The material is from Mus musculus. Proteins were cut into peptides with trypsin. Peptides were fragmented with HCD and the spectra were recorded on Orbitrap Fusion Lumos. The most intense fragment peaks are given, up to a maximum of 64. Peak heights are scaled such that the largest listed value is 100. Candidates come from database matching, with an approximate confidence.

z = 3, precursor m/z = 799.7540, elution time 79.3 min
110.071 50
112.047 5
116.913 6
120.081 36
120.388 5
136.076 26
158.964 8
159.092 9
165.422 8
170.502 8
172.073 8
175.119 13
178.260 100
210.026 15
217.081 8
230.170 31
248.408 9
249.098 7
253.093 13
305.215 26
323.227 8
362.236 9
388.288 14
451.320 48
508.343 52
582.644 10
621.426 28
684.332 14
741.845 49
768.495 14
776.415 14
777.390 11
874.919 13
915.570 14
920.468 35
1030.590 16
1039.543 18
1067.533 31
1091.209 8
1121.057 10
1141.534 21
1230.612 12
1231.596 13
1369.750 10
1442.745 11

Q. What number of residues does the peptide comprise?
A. Peptide length = 16 residues.

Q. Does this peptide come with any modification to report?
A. Yes, it bears a TMTpro tag on the N-terminus and a TMTpro tag on K16.

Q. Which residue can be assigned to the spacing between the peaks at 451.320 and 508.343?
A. Observed difference: 57.023. Matching residue: glycine (G). Residue mass: 57.021.

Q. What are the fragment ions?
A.
y1 +K[TMTpro]	451.320
y2 +G	508.343
y3 +L	621.426
y4 +F	768.495
y5 +F	915.570
y6 +D	1030.590
b1 +[TMTpro]-G	362.236
b5	776.415
b7 +SG	920.468
b8 +F	1067.533
b10^2 +YH	684.332
b11^2 +D	741.845
a8	1039.543
internal-ES	217.081
internal-HD	253.093
immonium H	110.071
immonium F	120.081
immonium Y	136.076
cleaved tag	305.215

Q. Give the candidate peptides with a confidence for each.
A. [TMTpro]-GPSTESGFYHDFFLGK[TMTpro] (99%)

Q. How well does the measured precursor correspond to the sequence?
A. Calculation gives m/z 799.7505, hence an error of +4.3 ppm.

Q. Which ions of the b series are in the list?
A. b1, b5, b7, b8, b10 and b11.

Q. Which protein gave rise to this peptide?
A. Threonine--tRNA ligase, mitochondrial (Tars2, Q3UQ84), residues 159 to 174.

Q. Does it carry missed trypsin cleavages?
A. Count: 0.